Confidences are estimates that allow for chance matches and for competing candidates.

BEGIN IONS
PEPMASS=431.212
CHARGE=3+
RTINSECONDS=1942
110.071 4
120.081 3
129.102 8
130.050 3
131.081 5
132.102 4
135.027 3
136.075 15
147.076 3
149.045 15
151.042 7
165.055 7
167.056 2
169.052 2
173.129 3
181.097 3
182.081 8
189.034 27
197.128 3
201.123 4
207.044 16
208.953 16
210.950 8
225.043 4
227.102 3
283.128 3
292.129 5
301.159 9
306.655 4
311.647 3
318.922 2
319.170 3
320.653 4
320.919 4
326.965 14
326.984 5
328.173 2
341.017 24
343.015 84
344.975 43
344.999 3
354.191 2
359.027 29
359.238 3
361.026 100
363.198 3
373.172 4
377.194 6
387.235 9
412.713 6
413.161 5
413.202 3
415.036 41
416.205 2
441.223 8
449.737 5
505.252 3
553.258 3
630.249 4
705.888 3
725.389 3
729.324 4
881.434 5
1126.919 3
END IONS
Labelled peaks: 110.071 is imm. H, 136.075 is imm. Y, 182.081 is y1, 283.128 is y2, 311.647 is b5-H2O++, 320.653 is b5++, 377.194 is b6++, 412.713 is b7++, 416.205 is b3, 441.223 is b8++, 505.252 is b9++, 553.258 is b4, 881.434 is b8
Top hit: RMQHSLAGQTY [fairly confident, 90%]
Mods: none
Calculated mass: 1290.6139 Da
Matched intensity: 11%
Backbone bonds with an ion: 8 of 10
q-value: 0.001
Stretches of unproven order: R1-Q3

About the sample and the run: Source species: Homo sapiens. Recorded for this sample: strain: CAMA-1; material: cell line; health: breast adenocarcinoma (HR+); treatment: abemaciclib. The peptides were not produced by a protease digestion step. Instrument: LTQ FT.